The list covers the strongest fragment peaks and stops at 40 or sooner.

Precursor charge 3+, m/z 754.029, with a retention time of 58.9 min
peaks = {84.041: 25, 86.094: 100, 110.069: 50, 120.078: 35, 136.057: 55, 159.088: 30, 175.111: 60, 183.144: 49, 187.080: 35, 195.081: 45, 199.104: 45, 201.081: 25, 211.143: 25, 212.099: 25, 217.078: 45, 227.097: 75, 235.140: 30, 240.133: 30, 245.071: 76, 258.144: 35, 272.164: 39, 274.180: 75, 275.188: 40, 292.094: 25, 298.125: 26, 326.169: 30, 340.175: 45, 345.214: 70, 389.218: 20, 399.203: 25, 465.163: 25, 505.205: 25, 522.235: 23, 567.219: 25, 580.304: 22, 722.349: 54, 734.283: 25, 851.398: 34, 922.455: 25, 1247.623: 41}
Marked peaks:
274.18	y(2)
389.22	y(3)
722.35	y(6)
851.40	y(7)
922.46	y(8)
1247.62	y(11)
245.07	b(2)
217.08	a(2)
326.17	PEV internal
86.09	imm L/I
120.08	imm F
Best match: DELPLEQGMPEVAEGEFDVR
Reliability: probable, 90%
Other contenders: none
Formula: C97H150N24O36S | Monoisotopic mass: 2259.0365 Da | Share of listed intensity explained: 34% | Bonds covered: 7 of 19 | Order not shown by the fragments: D1-E2, L3-M9, P10-V12, G15-F17, V19-R20

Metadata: Proteolysis: trypsin.